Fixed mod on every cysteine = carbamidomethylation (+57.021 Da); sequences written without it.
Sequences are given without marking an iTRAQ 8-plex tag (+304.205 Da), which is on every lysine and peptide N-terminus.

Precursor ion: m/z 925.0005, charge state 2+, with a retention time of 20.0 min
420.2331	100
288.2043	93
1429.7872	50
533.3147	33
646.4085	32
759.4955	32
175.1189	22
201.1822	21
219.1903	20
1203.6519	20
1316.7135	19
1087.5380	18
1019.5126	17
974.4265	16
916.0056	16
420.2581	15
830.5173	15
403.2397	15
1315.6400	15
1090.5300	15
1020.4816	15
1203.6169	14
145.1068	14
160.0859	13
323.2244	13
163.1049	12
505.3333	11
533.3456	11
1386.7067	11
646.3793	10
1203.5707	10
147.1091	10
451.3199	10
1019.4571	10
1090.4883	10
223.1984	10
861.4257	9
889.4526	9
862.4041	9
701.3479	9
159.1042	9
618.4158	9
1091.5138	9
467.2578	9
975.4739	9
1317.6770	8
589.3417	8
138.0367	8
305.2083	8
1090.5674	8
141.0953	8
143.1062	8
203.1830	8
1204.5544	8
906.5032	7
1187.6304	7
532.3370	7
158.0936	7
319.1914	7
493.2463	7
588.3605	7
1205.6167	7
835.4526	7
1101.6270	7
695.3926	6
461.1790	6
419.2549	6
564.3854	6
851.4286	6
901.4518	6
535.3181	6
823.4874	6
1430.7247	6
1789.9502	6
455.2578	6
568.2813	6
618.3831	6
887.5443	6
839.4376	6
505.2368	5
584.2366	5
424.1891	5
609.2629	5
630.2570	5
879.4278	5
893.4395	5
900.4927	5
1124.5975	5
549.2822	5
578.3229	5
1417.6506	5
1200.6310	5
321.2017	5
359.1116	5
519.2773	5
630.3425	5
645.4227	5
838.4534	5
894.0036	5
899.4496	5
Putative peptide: DIILAGTSQNEDLR
How sure: very strong
Other contenders: none
Formula: C71[13C]7H133N22[15N]O28
Calculated monoisotopic mass: 1847.9896 Da
Precursor error: -1.7 ppm
Matched intensity: 39%
Backbone bonds with an ion: 8 of 13
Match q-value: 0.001
Protein: H15 domain-containing protein (Ahy_A05g022879, A0A445D1U9)
Taxon: Arachis hypogaea
Annotated peaks: 175.1189 [y1]; 288.2043 [y2]; 1019.4571 [y9]; 1090.5300 [y10]; 1203.6169 [y11]; 1429.7872 [y13]; 420.2331 [b1]; 533.3147 [b2]; 646.4085 [b3]; 759.4955 [b4]; 830.5173 [b5]; 887.5443 [b6]; 158.0936 [y1-NH3]; 505.3333 [a2]; 618.4158 [a3]; 916.0056 [precursor-H2O 2+]

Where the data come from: The sample derives from Arachis hypogaea. Sample conditions: run type: fraction series; material: shell; extract: high-pH reversed-phase peptide fraction; itraq channels: mixed treatment conditions. Digestion enzyme: trypsin. Instrument | TripleTOF 5600.